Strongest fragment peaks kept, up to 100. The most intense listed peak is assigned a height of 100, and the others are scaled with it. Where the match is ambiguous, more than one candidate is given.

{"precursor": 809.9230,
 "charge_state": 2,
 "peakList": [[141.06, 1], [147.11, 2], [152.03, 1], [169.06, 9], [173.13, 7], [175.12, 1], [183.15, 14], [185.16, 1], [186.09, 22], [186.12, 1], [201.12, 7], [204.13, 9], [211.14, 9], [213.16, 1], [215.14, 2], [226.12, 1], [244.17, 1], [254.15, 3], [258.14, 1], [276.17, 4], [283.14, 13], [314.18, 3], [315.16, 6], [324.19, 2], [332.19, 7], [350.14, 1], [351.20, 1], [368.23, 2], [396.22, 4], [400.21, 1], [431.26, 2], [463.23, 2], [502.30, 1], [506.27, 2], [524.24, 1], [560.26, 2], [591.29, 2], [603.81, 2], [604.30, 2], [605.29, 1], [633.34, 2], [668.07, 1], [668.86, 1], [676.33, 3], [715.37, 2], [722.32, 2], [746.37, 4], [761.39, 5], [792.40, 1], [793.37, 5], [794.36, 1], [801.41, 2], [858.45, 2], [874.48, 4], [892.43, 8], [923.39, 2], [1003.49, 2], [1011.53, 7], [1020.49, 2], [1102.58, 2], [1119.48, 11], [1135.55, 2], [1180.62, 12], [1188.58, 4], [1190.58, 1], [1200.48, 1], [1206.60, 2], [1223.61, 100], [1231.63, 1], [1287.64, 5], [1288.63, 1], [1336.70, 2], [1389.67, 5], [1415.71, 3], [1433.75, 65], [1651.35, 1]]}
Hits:
1) GQPLPDHLQMAVQGK 0.99
PTMs: none; Elemental formula: C70H115N21O21S; Monoisotopic mass: 1617.8297 Da; Mass error: +1.1 ppm; Share of listed intensity explained: 72%; Bond coverage: 12 of 14; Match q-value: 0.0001; From protein: SWI/SNF-related matrix-associated actin-dependent regulator of chromatin subfamily A member 4 (SMARCA4, P51532); Species: Homo sapiens; Neutral mass: 1617.831 Da
Fragment ions:
147.11: y1
169.06: b2-NH3
183.15: int(PL-CO)
186.09: b2
186.12: y2-H2O
204.13: y2
211.14: int(PL)
226.12: int(QP)
283.14: b3
315.16: y3-NH3
332.19: y3
350.14: int(PDH)
368.23: a4
396.22: b4
431.26: y4
463.23: int(LPDH)
502.30: y5
506.27: y9^2
633.34: y6
668.86: y12^2
761.39: y7
801.41: prec-NH3^2
858.45: b8
874.48: y8
1011.53: y9
1188.58: b11
1206.60: y11-NH3
1223.61: y11
1287.64: b12
1336.70: y12
1415.71: b13
1433.75: y13

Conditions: Derived from Homo sapiens. Experimental condition: strain: HCT116; material: cells; treatment: doxorubicin and biotin; dose: doxorubicin 1 µM; biotin 50 µM; time: 24 h; medium: McCoy's 5A with dialyzed FBS; extract: streptavidin enrichment of biotinylated proteins. Digestion protease: trypsin. Acquisition was done on Q Exactive. Multiply charged fragments may be listed at their singly charged m/z, since the data were charge-deconvoluted.